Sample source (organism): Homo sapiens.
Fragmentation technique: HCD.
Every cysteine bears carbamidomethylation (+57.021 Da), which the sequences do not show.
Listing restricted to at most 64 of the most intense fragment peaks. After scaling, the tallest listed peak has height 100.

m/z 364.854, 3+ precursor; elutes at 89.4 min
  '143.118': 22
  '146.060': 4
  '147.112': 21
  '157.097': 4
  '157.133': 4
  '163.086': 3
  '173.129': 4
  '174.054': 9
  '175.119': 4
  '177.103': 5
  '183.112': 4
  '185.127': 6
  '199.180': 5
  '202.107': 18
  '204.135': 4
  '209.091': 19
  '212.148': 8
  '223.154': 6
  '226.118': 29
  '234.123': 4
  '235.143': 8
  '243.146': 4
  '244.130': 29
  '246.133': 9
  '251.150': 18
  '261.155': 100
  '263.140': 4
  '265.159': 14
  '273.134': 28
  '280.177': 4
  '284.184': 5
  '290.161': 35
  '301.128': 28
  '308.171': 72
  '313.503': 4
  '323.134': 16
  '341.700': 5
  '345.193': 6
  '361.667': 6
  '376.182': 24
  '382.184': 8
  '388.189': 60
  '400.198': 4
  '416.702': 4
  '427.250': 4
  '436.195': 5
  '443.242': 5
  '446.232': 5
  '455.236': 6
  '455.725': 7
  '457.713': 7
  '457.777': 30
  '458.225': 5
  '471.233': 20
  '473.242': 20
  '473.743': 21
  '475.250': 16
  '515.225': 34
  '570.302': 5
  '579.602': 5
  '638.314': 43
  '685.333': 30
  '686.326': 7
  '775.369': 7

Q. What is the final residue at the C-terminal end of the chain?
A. Lysine [K].

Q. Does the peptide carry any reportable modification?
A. No, none.

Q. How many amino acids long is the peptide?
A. It contains 9 residues.

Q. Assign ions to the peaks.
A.
ion	m/z
y1	147.112
a2	177.103
y2-H2O	243.146
y2-NH3	244.130
y2	261.155
internal GLH	308.171
y3	376.182
y6^2	388.189
internal HYV	400.198
b7^2	416.702
b4	455.236
y4-NH3	458.225
internal GLHY	471.233
y8^2	473.242
y8^2 isotope	473.743
y4	475.250
internal HYVD	515.225
y5	638.314
y6	775.369

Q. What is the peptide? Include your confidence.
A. FGLHYVDNK - 99%

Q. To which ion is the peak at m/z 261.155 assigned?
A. Peak at m/z 261.155, assigned y2: the last 2 residues (NK), charge 1+.